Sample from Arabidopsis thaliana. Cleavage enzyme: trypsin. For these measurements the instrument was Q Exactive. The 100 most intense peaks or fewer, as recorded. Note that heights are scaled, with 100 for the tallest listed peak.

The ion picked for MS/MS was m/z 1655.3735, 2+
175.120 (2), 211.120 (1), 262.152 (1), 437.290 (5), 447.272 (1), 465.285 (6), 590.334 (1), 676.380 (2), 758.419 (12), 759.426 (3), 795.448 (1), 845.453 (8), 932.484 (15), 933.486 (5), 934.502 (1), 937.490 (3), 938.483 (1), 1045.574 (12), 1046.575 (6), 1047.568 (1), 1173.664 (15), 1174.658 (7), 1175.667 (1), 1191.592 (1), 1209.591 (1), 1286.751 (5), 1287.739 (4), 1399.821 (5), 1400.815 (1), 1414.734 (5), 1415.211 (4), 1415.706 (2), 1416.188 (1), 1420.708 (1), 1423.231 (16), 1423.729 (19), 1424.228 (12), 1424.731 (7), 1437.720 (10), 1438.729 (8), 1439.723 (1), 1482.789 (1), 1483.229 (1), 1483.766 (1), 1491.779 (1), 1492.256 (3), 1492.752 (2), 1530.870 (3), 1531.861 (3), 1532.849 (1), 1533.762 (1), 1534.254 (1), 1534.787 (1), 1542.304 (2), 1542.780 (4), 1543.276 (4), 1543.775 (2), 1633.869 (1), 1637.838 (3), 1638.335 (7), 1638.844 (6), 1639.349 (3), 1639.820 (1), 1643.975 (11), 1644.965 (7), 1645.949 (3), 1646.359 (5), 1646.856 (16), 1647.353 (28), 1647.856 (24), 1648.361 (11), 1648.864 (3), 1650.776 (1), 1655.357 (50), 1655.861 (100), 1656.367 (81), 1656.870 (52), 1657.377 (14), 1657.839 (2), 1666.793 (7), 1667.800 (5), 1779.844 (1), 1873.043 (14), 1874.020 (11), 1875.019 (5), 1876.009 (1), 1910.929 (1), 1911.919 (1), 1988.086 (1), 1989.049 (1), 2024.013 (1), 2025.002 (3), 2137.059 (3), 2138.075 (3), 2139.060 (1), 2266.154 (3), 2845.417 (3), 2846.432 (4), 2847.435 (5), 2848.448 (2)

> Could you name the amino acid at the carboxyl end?
R (arginine).

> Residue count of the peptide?
Its length is 30 residues.

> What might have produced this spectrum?
IITHPNFNGNTLDNDIMLIKLSSPATLNSR [99%]

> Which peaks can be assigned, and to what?
175.120 is y1 | 262.152 is y2 | 590.334 is y5 | 758.419 is y7 | 845.453 is y8 | 932.484 is y9 | 1045.574 is y10 | 1173.664 is y11 | 1286.751 is y12 | 1399.821 is y13 | 1530.870 is y14 | 1643.975 is y15 | 1873.043 is y17 | 1988.086 is y18 | 2845.417 is y26 | 1423.231 is y26++ | 1491.779 is y27++ | 1542.304 is y28++ | 465.285 is b4 | 676.380 is b6 | 937.490 is b8 | 1209.591 is b11 | 1437.720 is b13 | 1666.793 is b15 | 1779.844 is b16 | 1910.929 is b17 | 2024.013 is b18 | 2137.059 is b19 | 1414.734 is y26-NH3++ | 1482.789 is y27-H2O++ | 1483.229 is y27-NH3++ | 447.272 is b4-H2O | 1191.592 is b11-H2O | 1420.708 is b13-NH3 | 1533.762 is b14-H2O | 437.290 is a4 | 1646.359 is prec-H2O++ | 1646.856 is prec-NH3++ | 759.426 is y7 iso1 | 933.486 is y9 iso1 | 1046.575 is y10 iso1 | 1174.658 is y11 iso1 | 1175.667 is y11 iso2 | 1400.815 is y13 iso1 | 1423.729 is y26++ iso1 | 1424.228 is y26++ iso2 | 1424.731 is y26++ iso3 | 1438.729 is b13 iso1 | 1439.723 is b13 iso2 | 1531.861 is y14 iso1 | 1644.965 is y15 iso1 | 1647.353 is prec-NH3++ iso1 | 1647.856 is prec-NH3++ iso2 | 1648.361 is prec-NH3++ iso3 | 1667.800 is b15 iso1 | 1911.919 is b17 iso1 | 2025.002 is b18 iso1 | 2138.075 is b19 iso1 | 2846.432 is y26 iso1 | 2847.435 is y26 iso2 | 2848.448 is y26 iso3

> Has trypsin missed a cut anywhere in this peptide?
After K20; 1 in total.

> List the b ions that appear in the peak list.
b4, b6, b8, b11, b13, b15, b16, b17, b18 and b19.

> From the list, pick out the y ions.
y1, y2, y5, y7, y8, y9, y10, y11, y12, y13, y14, y15, y17, y18, y26, y27 and y28.